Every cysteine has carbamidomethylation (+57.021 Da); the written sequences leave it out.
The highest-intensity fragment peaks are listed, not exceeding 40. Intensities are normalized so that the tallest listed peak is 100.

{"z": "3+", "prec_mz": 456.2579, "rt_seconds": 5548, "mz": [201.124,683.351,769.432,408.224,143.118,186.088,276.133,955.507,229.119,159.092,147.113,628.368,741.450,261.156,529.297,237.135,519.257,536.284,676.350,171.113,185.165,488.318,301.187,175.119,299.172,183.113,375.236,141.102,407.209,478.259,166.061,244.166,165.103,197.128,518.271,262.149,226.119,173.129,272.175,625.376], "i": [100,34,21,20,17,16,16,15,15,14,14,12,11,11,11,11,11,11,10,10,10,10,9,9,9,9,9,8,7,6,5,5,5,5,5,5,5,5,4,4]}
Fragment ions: a2 at 143.12, Imm-W at 159.09, b2 at 171.11, y1 at 175.12, y2 at 262.15, b3 at 299.17, y3 at 375.24, y8++ at 478.26, y4 at 488.32, y5 at 625.38, y7 at 769.43, y8 at 955.51
Proposed peptides:
- LGQLWGSHLISR | very strong
Elemental formula: C62H99N19O16; Backbone bonds with an ion: 9 of 11; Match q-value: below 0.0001; Source protein: AarF domain containing kinase 5 (Adck5, G3V9I7); Position in protein: 505-516; Order not shown by the fragments: L1-G2, G6-S7
Apparently also in the isolation window: GLLVLDGPK (2+), giving y1 at 147.11, y2 at 244.17, y3 at 301.19, y5 at 529.30, y6 at 628.37, y7 at 741.45

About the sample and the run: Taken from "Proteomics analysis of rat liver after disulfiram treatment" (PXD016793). The sample originates from Rattus norvegicus. Digestion of the proteins employed trypsin. Setup: Q Exactive, HCD.